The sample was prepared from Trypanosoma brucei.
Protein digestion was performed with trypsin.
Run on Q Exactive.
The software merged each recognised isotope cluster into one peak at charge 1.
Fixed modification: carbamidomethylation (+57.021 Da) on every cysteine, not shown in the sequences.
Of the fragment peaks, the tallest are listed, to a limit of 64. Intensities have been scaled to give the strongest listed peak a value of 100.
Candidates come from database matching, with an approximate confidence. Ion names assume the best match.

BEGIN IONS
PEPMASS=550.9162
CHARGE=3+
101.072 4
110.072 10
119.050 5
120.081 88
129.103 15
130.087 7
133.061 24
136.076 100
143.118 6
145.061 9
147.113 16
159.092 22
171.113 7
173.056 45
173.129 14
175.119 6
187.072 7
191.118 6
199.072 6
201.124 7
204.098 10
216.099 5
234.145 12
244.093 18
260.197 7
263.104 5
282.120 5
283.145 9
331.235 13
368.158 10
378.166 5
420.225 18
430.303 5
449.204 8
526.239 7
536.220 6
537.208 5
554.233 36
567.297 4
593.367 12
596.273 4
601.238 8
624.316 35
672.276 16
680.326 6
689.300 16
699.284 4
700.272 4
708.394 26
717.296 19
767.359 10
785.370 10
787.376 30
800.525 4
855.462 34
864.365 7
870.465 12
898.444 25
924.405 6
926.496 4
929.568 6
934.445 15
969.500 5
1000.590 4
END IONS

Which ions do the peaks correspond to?
110.072 (immonium H), 120.081 (immonium F), 129.103 (y1-H2O), 130.087 (y1-NH3), 136.076 (immonium Y), 145.061 (b2), 147.113 (y1), 159.092 (immonium W), 234.145 (y2), 282.120 (b3), 420.225 (y3), 526.239 (a6), 536.220 (b6-H2O), 537.208 (b6-NH3), 554.233 (b6), 567.297 (y4), 624.316 (y5), 689.300 (a7), 699.284 (b7-H2O), 700.272 (b7-NH3), 717.296 (b7), 787.376 (y6), 864.365 (b8), 934.445 (y7)

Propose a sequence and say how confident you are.
SGHSNAYFYGFWSK
Confidence in the match: 0.99
Alternative assignments: none in contention